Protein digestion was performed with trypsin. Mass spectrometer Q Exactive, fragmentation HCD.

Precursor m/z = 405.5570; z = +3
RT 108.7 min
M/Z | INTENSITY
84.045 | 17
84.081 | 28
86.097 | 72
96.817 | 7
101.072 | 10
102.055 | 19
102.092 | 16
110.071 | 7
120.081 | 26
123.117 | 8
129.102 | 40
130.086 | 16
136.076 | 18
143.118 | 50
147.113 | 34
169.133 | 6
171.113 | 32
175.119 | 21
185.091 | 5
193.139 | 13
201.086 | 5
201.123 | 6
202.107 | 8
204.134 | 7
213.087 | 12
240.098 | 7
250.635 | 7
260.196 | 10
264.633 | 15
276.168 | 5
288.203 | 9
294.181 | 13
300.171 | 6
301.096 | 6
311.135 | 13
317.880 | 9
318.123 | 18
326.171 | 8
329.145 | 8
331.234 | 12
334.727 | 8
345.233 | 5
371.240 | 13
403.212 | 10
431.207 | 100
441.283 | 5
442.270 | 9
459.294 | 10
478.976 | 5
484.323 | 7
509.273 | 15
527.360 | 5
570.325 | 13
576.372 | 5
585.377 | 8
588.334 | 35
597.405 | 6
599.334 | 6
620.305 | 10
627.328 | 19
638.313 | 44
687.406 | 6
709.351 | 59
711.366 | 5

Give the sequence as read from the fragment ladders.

With m/z 405.5570 and charge 3+, the precursor has a neutral mass of 1213.649 Da.

Series: y; read from: C-terminus; start: water plus a proton (19.018):
y1 147.113: +128.095 = K
y2 260.196: +113.083 = L/I
y3 331.234: +71.038 = A
y4 459.294: +128.060 = Q
y5 588.334: +129.040 = E
y6 687.406: +99.072 = V
End of the y ladder to MH+: 527.25 = unidentified residues

The b ions, taken from the N-terminus, build up from a proton (1.007):
b2 318.123: +317.116 = maybe M + W; order not shown
b3 431.207: +113.084 = L/I
b5 627.328: +196.121 = maybe P + V; order not shown

From b 431.207, y 687.406 and the neutral mass: 97.05 = P

Sequence with mass gaps: [317.116]LPVEQALK. Read L as L or I.

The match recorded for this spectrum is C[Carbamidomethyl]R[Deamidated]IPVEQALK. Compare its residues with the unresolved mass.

Gap 317.116 -> C[Carbamidomethyl]R[Deamidated] (317.116)
The peptide's calculated mass is 1213.649 Da.

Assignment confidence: probable
Labelled peaks: 84.045 (imm E-H2O) | 84.081 (imm K-NH3) | 86.097 (imm L/I) | 101.072 (imm Q) | 102.055 (imm E) | 129.102 (y1-H2O) | 130.086 (y1-NH3) | 147.113 (y1) | 260.196 (y2) | 264.633 (b4 2+) | 301.096 (b2-NH3) | 311.135 (internal EQA-H2O) | 318.123 (b2) | 326.171 (internal PVE) | 329.145 (internal EQA) | 331.234 (y3) | 403.212 (a3) | 431.207 (b3) | 441.283 (y4-H2O) | 442.270 (y4-NH3) | 459.294 (y4) | 570.325 (y5-H2O) | 588.334 (y5) | 599.334 (a5) | 627.328 (b5) | 687.406 (y6)